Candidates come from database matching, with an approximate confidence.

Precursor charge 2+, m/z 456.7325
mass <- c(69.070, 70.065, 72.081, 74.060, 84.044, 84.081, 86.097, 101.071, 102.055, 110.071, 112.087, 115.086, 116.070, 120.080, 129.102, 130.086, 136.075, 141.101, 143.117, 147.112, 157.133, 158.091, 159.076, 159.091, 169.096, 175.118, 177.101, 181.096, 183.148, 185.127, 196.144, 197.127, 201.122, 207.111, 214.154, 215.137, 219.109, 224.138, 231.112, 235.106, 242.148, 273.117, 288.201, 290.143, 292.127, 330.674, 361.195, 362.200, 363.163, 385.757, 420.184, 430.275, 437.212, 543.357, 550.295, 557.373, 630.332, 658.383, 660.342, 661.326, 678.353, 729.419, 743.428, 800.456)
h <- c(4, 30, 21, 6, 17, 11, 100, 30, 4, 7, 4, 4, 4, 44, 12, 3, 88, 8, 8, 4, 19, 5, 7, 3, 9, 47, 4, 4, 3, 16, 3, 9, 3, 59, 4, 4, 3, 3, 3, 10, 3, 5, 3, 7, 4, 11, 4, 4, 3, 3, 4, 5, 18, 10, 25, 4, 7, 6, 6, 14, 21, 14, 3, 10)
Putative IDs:
1. AYQLFDR | confident
Mods: none
Precursor mass error: +0.4 ppm
Share of listed intensity explained: 65%
Fragment assignments:
- 86.10: imm L/I
- 136.08: imm Y
- 207.11: a2
- 175.12: y1
- 120.08: imm F
- 101.07: imm Q
- 550.30: y4
- 678.35: y5
- 437.21: y3
- 84.04: imm Q-NH3
- 661.33: y5-NH3
- 330.67: y5-H2O^2
- 235.11: b2
- 290.14: y2
- 660.34: y5-H2O
- 158.09: y1-NH3
- 273.12: y2-NH3
- 292.13: internal YQ
- 214.15: internal QL-CO
- 420.18: y3-NH3
- 112.09: imm R-NH3
- 242.15: internal QL
- 363.16: b3

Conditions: Sample: Phaeodactylum tricornutum. Experimental condition: material: cells. Protease for the digest: trypsin. Instrument = Q Exactive Plus.